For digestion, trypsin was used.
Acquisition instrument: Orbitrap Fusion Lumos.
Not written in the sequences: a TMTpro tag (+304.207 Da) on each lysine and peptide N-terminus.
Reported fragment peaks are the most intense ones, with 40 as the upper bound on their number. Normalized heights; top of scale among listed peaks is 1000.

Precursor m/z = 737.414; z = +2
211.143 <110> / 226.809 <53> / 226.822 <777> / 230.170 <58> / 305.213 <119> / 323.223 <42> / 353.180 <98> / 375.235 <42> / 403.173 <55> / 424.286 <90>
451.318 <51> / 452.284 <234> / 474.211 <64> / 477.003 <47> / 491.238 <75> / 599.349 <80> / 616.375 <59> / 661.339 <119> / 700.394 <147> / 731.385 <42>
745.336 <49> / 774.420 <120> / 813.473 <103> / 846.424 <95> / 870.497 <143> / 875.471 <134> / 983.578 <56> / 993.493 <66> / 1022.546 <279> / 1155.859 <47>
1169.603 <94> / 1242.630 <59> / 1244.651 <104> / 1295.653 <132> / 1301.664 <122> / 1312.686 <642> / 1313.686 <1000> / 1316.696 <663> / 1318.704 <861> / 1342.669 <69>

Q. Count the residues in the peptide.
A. It has 11 residues.

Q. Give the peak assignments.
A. 491.238 -> y5, 661.339 -> y7 +GL, 774.420 -> y8 +I, 875.471 -> y9 +T, 1022.546 -> y10 +F, 452.284 -> b1 +F, 599.349 -> b2 +F, 700.394 -> b3 +T, 813.473 -> b4 +I, 870.497 -> b5 +G, 983.578 -> b6 +L, 403.173 -> y4-17, 474.211 -> y5-17, 424.286 -> a1, 305.213 -> cleaved tag

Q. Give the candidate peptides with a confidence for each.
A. FFTIGLAGGMR
Certainty: near certain

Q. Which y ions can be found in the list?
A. y5, y7, y8, y9 and y10.